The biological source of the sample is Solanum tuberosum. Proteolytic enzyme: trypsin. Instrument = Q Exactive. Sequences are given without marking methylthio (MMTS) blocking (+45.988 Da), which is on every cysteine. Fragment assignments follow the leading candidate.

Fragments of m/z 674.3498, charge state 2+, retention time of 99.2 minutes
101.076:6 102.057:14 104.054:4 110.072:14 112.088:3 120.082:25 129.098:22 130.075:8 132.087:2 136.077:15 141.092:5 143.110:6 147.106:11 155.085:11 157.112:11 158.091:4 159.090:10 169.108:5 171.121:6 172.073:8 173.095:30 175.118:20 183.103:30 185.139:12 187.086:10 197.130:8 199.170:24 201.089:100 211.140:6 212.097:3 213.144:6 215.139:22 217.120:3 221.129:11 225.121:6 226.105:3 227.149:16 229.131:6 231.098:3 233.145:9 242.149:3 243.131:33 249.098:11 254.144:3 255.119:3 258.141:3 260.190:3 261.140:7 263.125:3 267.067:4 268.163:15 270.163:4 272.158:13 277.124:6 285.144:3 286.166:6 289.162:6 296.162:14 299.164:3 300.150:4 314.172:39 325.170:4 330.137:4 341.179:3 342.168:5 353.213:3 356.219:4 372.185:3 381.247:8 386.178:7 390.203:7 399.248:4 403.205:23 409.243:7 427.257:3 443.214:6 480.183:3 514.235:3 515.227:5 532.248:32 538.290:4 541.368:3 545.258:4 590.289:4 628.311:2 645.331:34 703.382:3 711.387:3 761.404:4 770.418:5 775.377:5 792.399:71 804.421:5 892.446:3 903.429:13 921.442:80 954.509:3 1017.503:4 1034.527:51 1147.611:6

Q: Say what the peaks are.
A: a1+ (102.057); imm(R-NH3) (112.088); imm(F) (120.082); y1-NH3+ (158.091); y1+ (175.118); b2+ (201.089); y2+ (289.162); b3-H2O+ (296.162); b3+ (314.172); internal-IIE (356.219); y3-NH3+ (386.178); internal-IEF (390.203); y3+ (403.205); b4-H2O+ (409.243); b4+ (427.257); y4-H2O+ (514.235); y4+ (532.248); b5-H2O+ (538.290); y5-NH3+ (628.311); y5+ (645.331); y6-NH3+ (775.377); y6+ (792.399); y7-H2O+ (903.429); y7+ (921.442); y8-NH3+ (1017.503); y8+ (1034.527); y9+ (1147.611)

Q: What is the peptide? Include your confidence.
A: {"EAIIEFIENNR": "99%"}

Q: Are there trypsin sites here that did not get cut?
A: None.

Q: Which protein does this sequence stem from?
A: Protein disulfide-isomerase (KY290_027189, A0ABQ7UEE6), residues 466 to 476; number of other genes with the same peptide: 1.

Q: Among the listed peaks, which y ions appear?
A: y1, y2, y3, y4, y5, y6, y7, y8 and y9.